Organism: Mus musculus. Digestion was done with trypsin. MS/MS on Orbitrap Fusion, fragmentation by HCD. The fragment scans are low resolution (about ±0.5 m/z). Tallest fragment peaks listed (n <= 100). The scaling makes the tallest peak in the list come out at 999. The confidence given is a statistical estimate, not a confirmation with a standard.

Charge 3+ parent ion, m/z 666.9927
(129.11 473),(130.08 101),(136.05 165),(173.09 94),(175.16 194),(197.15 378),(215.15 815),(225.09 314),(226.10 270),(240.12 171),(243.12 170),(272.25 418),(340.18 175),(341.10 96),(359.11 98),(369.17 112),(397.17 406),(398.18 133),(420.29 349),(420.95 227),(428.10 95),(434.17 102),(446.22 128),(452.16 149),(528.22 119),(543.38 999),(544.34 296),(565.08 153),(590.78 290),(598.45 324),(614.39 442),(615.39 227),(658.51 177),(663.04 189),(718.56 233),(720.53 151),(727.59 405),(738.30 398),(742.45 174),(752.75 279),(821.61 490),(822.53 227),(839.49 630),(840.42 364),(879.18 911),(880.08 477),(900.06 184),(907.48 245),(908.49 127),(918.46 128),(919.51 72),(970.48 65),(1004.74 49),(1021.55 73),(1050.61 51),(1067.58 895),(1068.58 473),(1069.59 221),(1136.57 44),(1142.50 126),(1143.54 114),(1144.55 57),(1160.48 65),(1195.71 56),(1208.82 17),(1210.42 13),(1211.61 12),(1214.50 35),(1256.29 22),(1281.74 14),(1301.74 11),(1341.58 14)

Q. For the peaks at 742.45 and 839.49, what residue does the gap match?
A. Delta = 97.04; match: proline (P) (residue mass 97.05).

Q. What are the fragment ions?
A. y1 175.16 | a2 215.15 | b2-H2O 225.09 | b2 243.12 | y5 2+ 272.25 | b3-H2O 340.18 | b4-H2O 397.17 | b4-H2O M+1 398.18 | y8 2+ 420.29 | y4 446.22 | b5-H2O 528.22 | y5 543.38 | y5 M+1 544.34 | y11 2+ 598.45 | y6 614.39 | y6 M+1 615.39 | y12 2+ 663.04 | y13-H2O 2+ 718.56 | y13 2+ 727.59 | y7 742.45 | y15 2+ 821.61 | y8 839.49 | y8 M+1 840.42 | y16 2+ 879.18 | y9 970.48 | y10-NH3 1050.61 | y10 1067.58 | y10 M+1 1068.58 | b10-H2O 1142.50 | b10-H2O M+1 1143.54 | b10 1160.48 | y11 1195.71

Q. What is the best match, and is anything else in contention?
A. ELDGMEEKPMPQAPGTLR
ID confidence: confident
Other contenders: none found

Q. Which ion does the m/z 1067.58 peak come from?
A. Peak at m/z 1067.58, assigned y10: the last 10 residues (PMPQAPGTLR), charge 1+.

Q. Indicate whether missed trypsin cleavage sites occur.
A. There are none.

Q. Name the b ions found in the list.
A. b2 and b10.